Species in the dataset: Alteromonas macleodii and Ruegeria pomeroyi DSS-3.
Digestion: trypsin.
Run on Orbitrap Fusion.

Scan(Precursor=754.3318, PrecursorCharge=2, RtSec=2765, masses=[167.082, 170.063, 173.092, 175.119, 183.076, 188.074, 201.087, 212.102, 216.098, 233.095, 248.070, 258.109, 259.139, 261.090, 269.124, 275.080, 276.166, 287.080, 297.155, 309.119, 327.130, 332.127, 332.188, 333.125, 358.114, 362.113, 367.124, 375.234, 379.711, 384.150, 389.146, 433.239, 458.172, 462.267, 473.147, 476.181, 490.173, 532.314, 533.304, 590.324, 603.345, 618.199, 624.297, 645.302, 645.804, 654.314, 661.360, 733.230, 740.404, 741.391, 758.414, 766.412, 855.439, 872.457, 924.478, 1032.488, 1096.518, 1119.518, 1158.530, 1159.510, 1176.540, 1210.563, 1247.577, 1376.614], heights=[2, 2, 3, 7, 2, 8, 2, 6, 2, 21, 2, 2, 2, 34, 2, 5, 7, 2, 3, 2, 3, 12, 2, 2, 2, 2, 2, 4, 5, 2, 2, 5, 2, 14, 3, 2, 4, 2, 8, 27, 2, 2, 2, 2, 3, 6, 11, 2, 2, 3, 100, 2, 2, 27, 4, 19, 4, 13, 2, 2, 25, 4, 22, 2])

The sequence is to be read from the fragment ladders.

Taking the precursor at m/z 754.3318 with its charge of 2+, we get a neutral mass of 1506.649 Da.

y series | from C-terminus | start H2O + H+ (19.018):
y1 175.119: +156.101 = R
y2 276.166: +101.047 = T
y3 375.234: +99.068 = V
y4 462.267: +87.033 = S
y5 533.304: +71.037 = A
y6 590.324: +57.020 = G
y7 661.360: +71.036 = A
y8 758.414: +97.054 = P
y9 872.457: +114.043 = N
y10 1032.488: +160.031 = C(+57.02)
y11 1119.518: +87.030 = S
y12 1176.540: +57.022 = G
y13 1247.577: +71.037 = A
y14 1376.614: +129.037 = E
Last y -> MH+ (whole peptide): 131.04 = M

The b ladder begins at 1.007 (a proton) and is read from the N-terminus:
b2 261.090: +260.083 = tentatively E + M, order unknown
b3 332.127: +71.037 = A
b4 389.146: +57.019 = G
b5 476.181: +87.035 = S

The sequence assigned to this spectrum is MEAGSC(+57.02)NPAGASVTR, and its computed mass is 1506.656 Da.

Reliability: 0.99
Identified fragments: 175.119 [y1], 212.102 [internal-NP], 216.098 [internal-AGS], 233.095 [a2], 248.070 [internal-SC(+57.02)], 258.109 [internal-EAG], 259.139 [y2-17], 261.090 [b2], 275.080 [internal-C(+57.02)N], 276.166 [y2], 297.155 [internal-PAGA], 332.127 [b3], 362.113 [internal-SC(+57.02)N], 375.234 [y3], 379.711 [y8^2+], 389.146 [b4], 458.172 [b5-18], 462.267 [y4], 476.181 [b5], 533.304 [y5], 590.324 [y6], 618.199 [b6-18], 624.297 [y13^2+], 661.360 [y7], 733.230 [b7-17], 740.404 [y8-18], 741.391 [y8-17], 758.414 [y8], 872.457 [y9], 1032.488 [y10], 1119.518 [y11], 1158.530 [y12-18], 1159.510 [y12-17], 1176.540 [y12], 1247.577 [y13], 1376.614 [y14]
Likely interfering peptide: AEPNGDGTYAVTGQK, 2+, precursor 754.35. Ions: 201.087 [b2], 433.239 [y4], 603.345 [y6], 766.412 [y7], 924.478 [y9], 1096.518 [y11], 1210.563 [y12]